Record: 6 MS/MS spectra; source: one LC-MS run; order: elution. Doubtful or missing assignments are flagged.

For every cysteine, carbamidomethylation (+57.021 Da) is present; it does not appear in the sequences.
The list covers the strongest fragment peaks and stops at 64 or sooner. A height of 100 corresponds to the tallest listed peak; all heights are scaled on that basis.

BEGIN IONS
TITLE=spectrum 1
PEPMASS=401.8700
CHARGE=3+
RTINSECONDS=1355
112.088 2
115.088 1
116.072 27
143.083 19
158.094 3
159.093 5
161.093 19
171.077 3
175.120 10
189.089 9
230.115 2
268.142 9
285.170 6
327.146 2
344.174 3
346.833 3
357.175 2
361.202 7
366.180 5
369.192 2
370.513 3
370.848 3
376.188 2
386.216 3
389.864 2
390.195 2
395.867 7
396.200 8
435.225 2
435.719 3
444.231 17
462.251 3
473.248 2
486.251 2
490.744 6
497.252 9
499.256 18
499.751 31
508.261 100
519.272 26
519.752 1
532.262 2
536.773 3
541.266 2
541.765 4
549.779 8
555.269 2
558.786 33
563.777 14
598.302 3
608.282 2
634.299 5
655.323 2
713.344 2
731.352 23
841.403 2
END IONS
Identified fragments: y1 +R = 175.120, y2 +W = 361.202, y3 +T = 462.251, y4 +G = 519.272, y5 +D = 634.299, y6 +P = 731.352, y6++ = 366.180, y7++ +R = 444.231, y8++ +Q = 508.261, y9++ +T = 558.786, b2 +ST = 189.089, b4 +QR = 473.248, y1-NH3 = 158.094, y2-NH3 = 344.174, y6-H2O = 713.344, y6-H2O++ = 357.175, y7-H2O++ = 435.225, y7-NH3++ = 435.719, y8-H2O++ = 499.256, y8-NH3++ = 499.751, y9-H2O++ = 549.779, b2-H2O = 171.077, a2 = 161.093, precursor-H2O+++ = 395.867, int TQ = 230.115, int QR = 285.170, int RPD = 369.192, int TQR = 386.216, int QRPD = 497.252, imm(R-NH3) = 112.088, imm(W) = 159.093, precursor-H2O+++ M+1 = 396.200
Proposed sequence: STQRPDGTWR - 99%

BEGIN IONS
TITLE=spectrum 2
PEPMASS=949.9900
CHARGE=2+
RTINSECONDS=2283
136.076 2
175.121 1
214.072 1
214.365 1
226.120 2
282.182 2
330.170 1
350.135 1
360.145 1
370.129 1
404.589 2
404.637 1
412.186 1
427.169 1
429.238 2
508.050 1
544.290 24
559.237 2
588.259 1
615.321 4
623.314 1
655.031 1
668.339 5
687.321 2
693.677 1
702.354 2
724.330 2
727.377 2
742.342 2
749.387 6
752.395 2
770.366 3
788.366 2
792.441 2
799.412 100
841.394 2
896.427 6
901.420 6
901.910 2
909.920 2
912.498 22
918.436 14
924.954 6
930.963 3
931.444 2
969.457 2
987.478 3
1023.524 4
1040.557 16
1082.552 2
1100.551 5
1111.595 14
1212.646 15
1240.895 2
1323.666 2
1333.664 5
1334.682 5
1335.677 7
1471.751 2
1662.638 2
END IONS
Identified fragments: y1 +R = 175.121, y5 = 544.290, y6 +A = 615.321, y7 +S = 702.354, y8 +P = 799.412, y9 +L = 912.498, y10 +Q = 1040.557, y11 +A = 1111.595, y12 +T = 1212.646, y10-NH3 = 1023.524, y13-H2O = 1323.666, int PQ = 226.120, int SLE = 330.170, int EET = 360.145, int VSLE = 429.238
Proposed sequence: KVSLEETAQLPSAPQGSR with an M+1 precursor - 90%

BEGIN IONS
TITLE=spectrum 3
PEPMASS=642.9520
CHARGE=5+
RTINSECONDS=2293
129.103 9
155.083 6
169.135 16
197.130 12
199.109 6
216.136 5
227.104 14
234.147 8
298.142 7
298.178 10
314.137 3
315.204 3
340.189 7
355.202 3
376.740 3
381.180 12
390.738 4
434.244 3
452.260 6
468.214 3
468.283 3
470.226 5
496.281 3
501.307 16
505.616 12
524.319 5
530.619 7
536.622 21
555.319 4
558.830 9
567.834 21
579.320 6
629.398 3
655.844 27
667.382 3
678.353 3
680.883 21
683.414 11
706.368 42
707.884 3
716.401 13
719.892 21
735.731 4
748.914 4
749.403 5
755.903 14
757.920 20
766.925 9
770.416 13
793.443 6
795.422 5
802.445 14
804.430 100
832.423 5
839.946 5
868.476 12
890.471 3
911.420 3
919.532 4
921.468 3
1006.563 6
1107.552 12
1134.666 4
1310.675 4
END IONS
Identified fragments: y2 +SK = 234.147, y5 +PGL = 501.307, y13 = 1310.675, y13++ = 655.844, y14++ +T = 706.368, y15++ +V = 755.903, y16++ +P = 804.430, y16+++ = 536.622, y17++ +A = 839.946, y18++ +T = 890.471, b2 +KS = 216.136, b6 = 683.414, b7++ +P = 390.738, b10++ +PGL = 524.319, b11 +S = 1134.666, b11++ = 567.834, b13++ +PE = 680.883, b14++ +A = 716.401, b15++ +T = 766.925, b16++ +A = 802.445, y1-H2O = 129.103, y16-H2O++ = 795.422, b2-NH3 = 199.109, b11-H2O++ = 558.830, b14-NH3++ = 707.884, b15-H2O++ = 757.920, b16-H2O++ = 793.443, int PG = 155.083, int PV-CO = 169.135, int PV = 197.130, int PE = 227.104, int PEA = 298.142, int LSP = 298.178, int SPE = 314.137, int PEL = 340.189, int KPE = 355.202, int KPEL = 468.283, int PEATA = 470.226
Proposed sequence: KSKPELPPGLSPEATAPVTPSRPEGGEPGLSK - 90%

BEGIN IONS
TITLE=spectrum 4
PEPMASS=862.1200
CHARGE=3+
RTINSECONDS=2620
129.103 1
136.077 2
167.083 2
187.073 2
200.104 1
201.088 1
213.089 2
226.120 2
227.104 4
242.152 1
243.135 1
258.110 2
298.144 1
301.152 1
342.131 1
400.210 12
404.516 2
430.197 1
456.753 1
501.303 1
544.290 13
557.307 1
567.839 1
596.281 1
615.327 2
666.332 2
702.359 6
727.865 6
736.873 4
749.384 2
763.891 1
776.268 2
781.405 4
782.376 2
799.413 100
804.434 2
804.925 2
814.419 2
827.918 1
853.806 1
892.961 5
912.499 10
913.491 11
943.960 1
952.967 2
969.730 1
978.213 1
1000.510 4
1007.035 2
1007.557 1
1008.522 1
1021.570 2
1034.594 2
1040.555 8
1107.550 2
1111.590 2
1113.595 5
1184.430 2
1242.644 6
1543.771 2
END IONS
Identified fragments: y5 = 544.290, y6 +A = 615.327, y7 +S = 702.359, y8 +P = 799.413, y8++ = 400.210, y9 +L = 912.499, y9++ = 456.753, y10 +Q = 1040.555, y11 +A = 1111.590, y8-H2O = 781.405, int AQ = 200.104, int PQ = 226.120, int QL = 242.152, int LE = 243.135, int TAQ = 301.152, int ETAQ = 430.197
Proposed sequence: LSRTLDKVSLEETAQLPSAPQGSR with an M+1 precursor - 90%

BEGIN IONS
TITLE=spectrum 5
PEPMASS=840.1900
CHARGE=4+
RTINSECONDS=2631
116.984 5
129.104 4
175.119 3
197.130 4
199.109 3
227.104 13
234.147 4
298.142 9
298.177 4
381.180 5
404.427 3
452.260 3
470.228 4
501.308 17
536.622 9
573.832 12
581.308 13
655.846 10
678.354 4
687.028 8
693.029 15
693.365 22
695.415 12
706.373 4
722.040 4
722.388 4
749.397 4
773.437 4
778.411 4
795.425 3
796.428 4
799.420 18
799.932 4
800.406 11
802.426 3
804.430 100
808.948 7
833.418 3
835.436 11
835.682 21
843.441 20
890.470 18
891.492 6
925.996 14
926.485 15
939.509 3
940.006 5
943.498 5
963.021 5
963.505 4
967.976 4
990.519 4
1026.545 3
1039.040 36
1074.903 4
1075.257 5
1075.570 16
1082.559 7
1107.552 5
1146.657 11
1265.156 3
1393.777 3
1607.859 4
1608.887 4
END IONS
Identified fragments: y2 +SK = 234.147, y5 +PGL = 501.308, y13++ = 655.846, y14++ +T = 706.373, y16 +PV = 1607.859, y16++ = 804.430, y16+++ = 536.622, y18++ +TA = 890.470, y19++ +A = 925.996, y20++ +E = 990.519, y21++ +P = 1039.040, y21+++ = 693.029, y22++ +S = 1082.559, y22+++ = 722.040, y26+++ = 843.441, y1-H2O = 129.104, y16-H2O++ = 795.425, int PV = 197.130, int TP = 199.109, int PE = 227.104, int PEA = 298.142, int LSP = 298.177, int PEATA = 470.228, y21+++ M+1 = 693.365
Proposed sequence: FKSKPELPPGLSPEATAPVTPSRPEGGEPGLSK - 90%

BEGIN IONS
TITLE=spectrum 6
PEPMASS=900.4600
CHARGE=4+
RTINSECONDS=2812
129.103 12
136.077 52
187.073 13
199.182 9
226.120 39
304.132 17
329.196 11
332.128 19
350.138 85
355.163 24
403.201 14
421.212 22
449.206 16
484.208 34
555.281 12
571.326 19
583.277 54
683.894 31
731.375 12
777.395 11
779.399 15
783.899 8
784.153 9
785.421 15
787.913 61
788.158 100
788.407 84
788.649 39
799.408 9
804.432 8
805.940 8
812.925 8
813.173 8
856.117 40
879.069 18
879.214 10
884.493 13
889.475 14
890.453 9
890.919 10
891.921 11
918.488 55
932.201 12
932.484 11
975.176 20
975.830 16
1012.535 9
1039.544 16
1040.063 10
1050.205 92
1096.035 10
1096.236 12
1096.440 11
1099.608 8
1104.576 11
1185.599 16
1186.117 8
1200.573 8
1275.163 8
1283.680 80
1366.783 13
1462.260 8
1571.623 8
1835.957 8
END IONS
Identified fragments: y20++ = 1186.117, y23+++ +VPV = 889.475, b2 +EG = 187.073, b3 +Y = 350.138, b4 +V = 449.206, b3-H2O = 332.128, a4 = 421.212, imm(Y) = 136.077
Proposed sequence: EGYVPQEEVPVYENKYVKFFKSKPELPPGLS with an M+1 precursor - 30%; or EGYVPQEEVPVYEN[Deamidated]KYVKFFKSKPELPPGLS - 15%; or EGYVPQ[Deamidated]EEVPVYENKYVKFFKSKPELPPGLS - 10%

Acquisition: Species sampled: Homo sapiens. The experiment used HCD for fragmentation.